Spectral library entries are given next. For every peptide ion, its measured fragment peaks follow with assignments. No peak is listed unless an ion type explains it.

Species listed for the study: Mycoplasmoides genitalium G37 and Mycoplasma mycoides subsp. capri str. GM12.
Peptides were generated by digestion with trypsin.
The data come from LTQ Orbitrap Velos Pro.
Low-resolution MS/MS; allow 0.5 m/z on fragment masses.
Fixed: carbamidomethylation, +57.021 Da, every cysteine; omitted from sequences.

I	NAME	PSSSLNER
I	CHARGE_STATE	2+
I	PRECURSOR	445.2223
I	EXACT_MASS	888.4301
mz  Abund  annotation
175.09  11  y1
185.13  5  b2
254.20  4  b3-H2O
287.24  4  y2-NH3
344.32  14  y6-H2O²⁺
418.34  14  y3
436.38  100  precursor-H2O²⁺
531.40  7  y4
618.45  16  y5
687.48  8  y6-H2O or a7
705.49  58  y6
706.45  18  y6 isotope
715.45  8  b7
792.59  28  y7
793.49  9  y7 isotope
$$$$
Confidence: very strong

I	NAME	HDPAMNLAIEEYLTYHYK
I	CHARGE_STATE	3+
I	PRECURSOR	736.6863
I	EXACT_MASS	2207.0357
mz  Abund  annotation
253.00  6  b2
610.34  5  y4
611.26  5  b11²⁺
666.26  6  b6
711.35  13  y5
779.35  8  b7
824.52  9  y6
850.35  11  b8
978.60  6  y16²⁺
987.52  8  y7
1116.61  7  y8
1221.69  8  b11
1245.69  10  y9
1358.78  4  y10
1899.03  8  b16
1956.03  100  y16
2071.03  18  y17
$$$$
Confidence: very strong